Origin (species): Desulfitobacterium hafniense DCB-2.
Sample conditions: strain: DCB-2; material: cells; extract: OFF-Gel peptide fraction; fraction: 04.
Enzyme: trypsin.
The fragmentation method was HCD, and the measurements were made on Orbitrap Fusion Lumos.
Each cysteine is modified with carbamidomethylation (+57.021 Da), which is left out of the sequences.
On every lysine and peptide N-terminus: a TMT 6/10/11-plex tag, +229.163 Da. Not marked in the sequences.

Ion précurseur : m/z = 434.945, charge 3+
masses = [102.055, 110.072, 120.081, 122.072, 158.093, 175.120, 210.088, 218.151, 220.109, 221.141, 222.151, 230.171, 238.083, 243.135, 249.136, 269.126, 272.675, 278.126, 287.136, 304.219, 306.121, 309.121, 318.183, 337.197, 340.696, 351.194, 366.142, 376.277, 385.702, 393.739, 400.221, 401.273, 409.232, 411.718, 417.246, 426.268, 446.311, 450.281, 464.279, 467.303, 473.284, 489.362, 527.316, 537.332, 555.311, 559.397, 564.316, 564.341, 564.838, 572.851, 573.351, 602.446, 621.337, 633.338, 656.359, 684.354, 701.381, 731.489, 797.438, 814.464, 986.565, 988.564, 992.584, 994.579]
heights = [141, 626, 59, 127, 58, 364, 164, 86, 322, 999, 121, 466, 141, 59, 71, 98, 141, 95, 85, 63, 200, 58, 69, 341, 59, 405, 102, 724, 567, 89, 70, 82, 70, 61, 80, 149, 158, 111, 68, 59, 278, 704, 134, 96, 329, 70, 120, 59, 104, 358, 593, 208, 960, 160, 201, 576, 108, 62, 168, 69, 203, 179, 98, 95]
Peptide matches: {"GREEILK": 0.70, "GREELIK": 0.30}
Precursor neutral mass: 1301.813 Da
What each peak is (top candidate):
imm. E	102.055
b(2)++	222.151
tag ion	230.171
b(4)++	351.194
y(1)	376.277
b(2)-NH3	426.268
b(6)++	464.279
y(2)	489.362
b(3)-NH3	555.311
y(3)	602.446
b(4)-NH3	684.354
b(4)	701.381
y(4)	731.489
b(5)-NH3	797.438
b(5)	814.464